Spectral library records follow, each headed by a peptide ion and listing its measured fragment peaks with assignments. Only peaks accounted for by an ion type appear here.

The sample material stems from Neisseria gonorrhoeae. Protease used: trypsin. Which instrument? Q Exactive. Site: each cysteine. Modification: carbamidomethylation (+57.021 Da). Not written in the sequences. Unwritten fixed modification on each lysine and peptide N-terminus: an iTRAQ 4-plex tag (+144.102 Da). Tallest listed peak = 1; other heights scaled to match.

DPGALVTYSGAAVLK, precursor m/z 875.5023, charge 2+
(136.076) 0.08 Y immonium
(145.109) 0.33 cleaved tag
(155.082) 0.07 internal PG
(226.118) 0.31 internal PGA
(260.137) 1.00 b1
(291.215) 0.94 y1
(339.203) 0.23 internal PGAL
(404.299) 0.65 y2
(414.212) 0.23 b3
(438.273) 0.13 internal PGALV
(457.253) 0.19 a4
(485.248) 0.82 b4
(503.368) 0.28 y3
(570.338) 0.16 a5
(574.406) 0.28 y4
(598.333) 0.66 b5
(645.443) 0.14 y5
(697.401) 0.26 b6
(702.467) 0.30 y6
(780.437) 0.19 b7-H2O
(789.501) 0.39 y7
(798.447) 0.10 b7
(952.559) 0.39 y8
(1053.609) 0.62 y9
(1152.676) 0.43 y10
(1265.761) 0.24 y11
(1490.871) 0.65 y14
Match confidence: very strong, 99%

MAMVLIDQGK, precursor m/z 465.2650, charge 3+
(145.109) 0.10 cleaved tag
(201.123) 0.01 internal ID-CO
(229.119) 0.02 internal ID
(230.138) 0.02 y3-NH3^2+
(244.093) 0.02 internal DQ
(248.155) 0.04 a1
(276.150) 0.09 b1
(291.215) 0.18 y1
(319.192) 0.02 a2
(347.187) 0.32 b2
(348.236) 0.48 y2
(450.233) 0.27 a3
(458.284) 0.07 y3-H2O
(476.295) 0.16 y3
(478.228) 1.00 b3
(549.302) 0.15 a4
(573.310) 0.03 y4-H2O
(574.299) 0.03 y4-NH3
(577.296) 0.80 b4
(591.322) 0.30 y4
(686.398) 0.02 y5-H2O
(690.379) 0.19 b5
(704.404) 0.06 y5
Match confidence: very strong, 99%

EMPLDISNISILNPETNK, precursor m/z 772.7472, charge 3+
(145.109) 0.28 cleaved tag
(274.152) 0.09 b1
(291.216) 0.70 y1
(405.193) 0.17 b2
(405.257) 0.21 y2
(506.307) 0.34 y3
(615.329) 0.13 b4
(635.351) 0.09 y4
(730.359) 0.99 b5
(732.401) 1.00 y5
(829.419) 0.16 y6-NH3
(843.440) 0.31 b6
(846.442) 0.23 y6
(912.462) 0.28 b7-H2O
(930.469) 0.11 b7
(959.521) 0.20 y7
(1016.527) 0.08 a8
(1026.508) 0.20 b8-H2O
(1044.515) 0.63 b8
(1157.596) 0.26 b9
(1244.636) 0.13 b10
Match confidence: strong, 85%
Competing matches: EM[+15.9949]PLDISNIAILNPETNK (very weak, 5%)

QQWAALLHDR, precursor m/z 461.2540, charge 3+
(110.072) 0.49 H immonium
(145.110) 0.28 cleaved tag
(159.092) 0.46 W immonium
(175.119) 0.69 y1
(273.167) 0.35 b1
(290.146) 0.23 y2
(401.227) 0.66 b2
(410.178) 0.25 y3-NH3
(427.205) 1.00 y3
(523.263) 0.11 y4-NH3
(540.288) 0.87 y4
(559.310) 0.68 a3
(587.306) 0.61 b3
(653.372) 0.40 y5
(658.344) 0.86 b4
(724.410) 0.52 y6
(729.378) 0.53 b5
(777.436) 0.13 y7-H2O
(795.453) 0.13 y7
Match confidence: very strong, 99%

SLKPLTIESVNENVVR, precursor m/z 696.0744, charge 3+
(145.109) 0.43 cleaved tag
(175.119) 0.43 y1
(232.142) 0.24 b1
(244.093) 0.13 internal NE
(487.302) 0.21 y4
(589.427) 0.14 a3
(616.339) 0.18 y5
(617.425) 0.85 b3
(730.384) 0.61 y6
(799.565) 0.48 a5
(827.558) 0.76 b5
(829.451) 0.23 y7
(900.614) 0.15 a6
(910.600) 1.00 b6-H2O
(916.486) 0.89 y8
(928.610) 0.61 b6
(1013.702) 0.16 a7
(1023.682) 0.13 b7-H2O
(1027.519) 0.14 y9-H2O
(1041.697) 0.20 b7
(1045.526) 0.79 y9
(1158.619) 0.39 y10
(1170.735) 0.35 b8
(1239.761) 0.32 b9-H2O
(1257.773) 0.25 b9
(1259.652) 0.27 y11
(1469.795) 0.18 y13
Match confidence: very strong, 99%